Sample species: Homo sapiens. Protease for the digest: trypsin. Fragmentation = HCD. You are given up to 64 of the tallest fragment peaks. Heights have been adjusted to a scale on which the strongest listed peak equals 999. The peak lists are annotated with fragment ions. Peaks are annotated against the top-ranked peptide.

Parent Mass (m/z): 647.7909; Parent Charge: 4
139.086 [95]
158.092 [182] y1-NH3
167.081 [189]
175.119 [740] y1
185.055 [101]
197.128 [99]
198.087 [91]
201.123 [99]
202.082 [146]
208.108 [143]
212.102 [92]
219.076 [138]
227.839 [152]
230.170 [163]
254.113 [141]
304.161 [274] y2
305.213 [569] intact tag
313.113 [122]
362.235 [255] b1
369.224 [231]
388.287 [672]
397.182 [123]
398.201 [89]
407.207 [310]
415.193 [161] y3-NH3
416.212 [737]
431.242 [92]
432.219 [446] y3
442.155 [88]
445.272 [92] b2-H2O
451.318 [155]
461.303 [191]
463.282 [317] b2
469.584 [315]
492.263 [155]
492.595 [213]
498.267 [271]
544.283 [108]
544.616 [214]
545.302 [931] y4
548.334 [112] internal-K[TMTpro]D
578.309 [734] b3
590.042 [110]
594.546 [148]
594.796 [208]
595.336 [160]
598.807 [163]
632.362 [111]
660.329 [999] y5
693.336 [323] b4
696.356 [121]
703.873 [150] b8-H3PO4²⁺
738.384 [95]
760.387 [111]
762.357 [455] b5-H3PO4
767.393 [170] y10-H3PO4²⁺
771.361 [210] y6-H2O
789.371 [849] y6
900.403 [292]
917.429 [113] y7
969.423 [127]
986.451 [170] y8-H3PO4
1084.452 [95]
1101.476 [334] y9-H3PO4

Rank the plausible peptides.
[TMTpro]-GTDDS[Phospho]PK[TMTpro]DS[Phospho]QEDLQER [99%]